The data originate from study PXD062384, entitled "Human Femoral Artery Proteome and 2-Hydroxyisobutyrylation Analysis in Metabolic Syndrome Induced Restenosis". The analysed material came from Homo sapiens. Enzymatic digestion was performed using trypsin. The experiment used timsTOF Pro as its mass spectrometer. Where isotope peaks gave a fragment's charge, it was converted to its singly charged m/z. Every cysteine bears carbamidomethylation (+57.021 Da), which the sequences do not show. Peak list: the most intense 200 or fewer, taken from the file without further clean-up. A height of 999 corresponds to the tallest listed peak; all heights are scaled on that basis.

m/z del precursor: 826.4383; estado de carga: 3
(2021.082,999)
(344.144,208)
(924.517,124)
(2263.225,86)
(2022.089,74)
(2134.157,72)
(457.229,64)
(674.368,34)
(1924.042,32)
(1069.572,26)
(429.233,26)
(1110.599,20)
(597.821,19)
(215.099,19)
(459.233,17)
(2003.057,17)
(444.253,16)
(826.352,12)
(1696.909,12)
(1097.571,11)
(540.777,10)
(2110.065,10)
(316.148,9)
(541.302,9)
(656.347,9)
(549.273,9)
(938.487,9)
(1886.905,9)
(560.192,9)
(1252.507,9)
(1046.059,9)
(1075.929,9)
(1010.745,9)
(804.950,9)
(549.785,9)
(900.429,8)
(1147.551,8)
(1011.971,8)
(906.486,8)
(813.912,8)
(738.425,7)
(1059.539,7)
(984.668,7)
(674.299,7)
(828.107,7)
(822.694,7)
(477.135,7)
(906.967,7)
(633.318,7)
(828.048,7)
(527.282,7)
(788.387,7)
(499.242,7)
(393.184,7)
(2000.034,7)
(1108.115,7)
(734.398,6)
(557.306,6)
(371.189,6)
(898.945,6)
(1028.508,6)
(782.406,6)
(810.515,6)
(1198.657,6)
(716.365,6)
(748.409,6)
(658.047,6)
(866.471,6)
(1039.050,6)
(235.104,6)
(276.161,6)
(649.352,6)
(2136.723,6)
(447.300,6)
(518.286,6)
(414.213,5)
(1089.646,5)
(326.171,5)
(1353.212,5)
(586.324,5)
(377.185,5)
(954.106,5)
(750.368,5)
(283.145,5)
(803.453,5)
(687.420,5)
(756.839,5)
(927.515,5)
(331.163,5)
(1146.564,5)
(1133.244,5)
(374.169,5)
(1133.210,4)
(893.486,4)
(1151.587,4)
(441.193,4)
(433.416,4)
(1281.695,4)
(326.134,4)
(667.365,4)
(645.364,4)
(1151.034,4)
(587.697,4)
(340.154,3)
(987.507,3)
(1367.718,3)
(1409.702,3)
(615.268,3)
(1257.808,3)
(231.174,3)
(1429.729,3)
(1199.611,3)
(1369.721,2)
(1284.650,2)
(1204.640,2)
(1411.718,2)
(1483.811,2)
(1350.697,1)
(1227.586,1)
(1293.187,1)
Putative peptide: DVEIPLDSKPVSSWPAYFSIVK
Probability correct: 90%
Mods: none
Elemental formula: C117H177N25O34
Precursor error: +1.7 ppm
Bond coverage: 10 of 21
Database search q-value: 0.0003
From protein: Laminin subunit alpha-4 (LAMA4, Q16363)
Protein's organism: Homo sapiens
Observed mass: 2476.293 Da
Ion assignments: 924.52 -> y8, 1110.60 -> y9 +W, 1284.65 -> y11 +SS, 804.95 -> y14 2+ +KPV, 1924.04 -> y17 +LDS, 2021.08 -> y18 +P, 2134.16 -> y19 +I, 2263.23 -> y20 +E, 215.10 -> b2 +DV, 344.14 -> b3 +E, 457.23 -> b4 +I, 667.37 -> b6 +PL, 782.41 -> b7 +D, 1367.72 -> b13, 738.43 -> y6-H2O, 2003.06 -> y18-H2O, 326.13 -> b3-H2O, 649.35 -> b6-H2O, 1350.70 -> b13-NH3, 316.15 -> a3, 429.23 -> a4, 326.17 -> PLD internal, 331.16 -> DSK internal, 2022.09 -> y18 isotope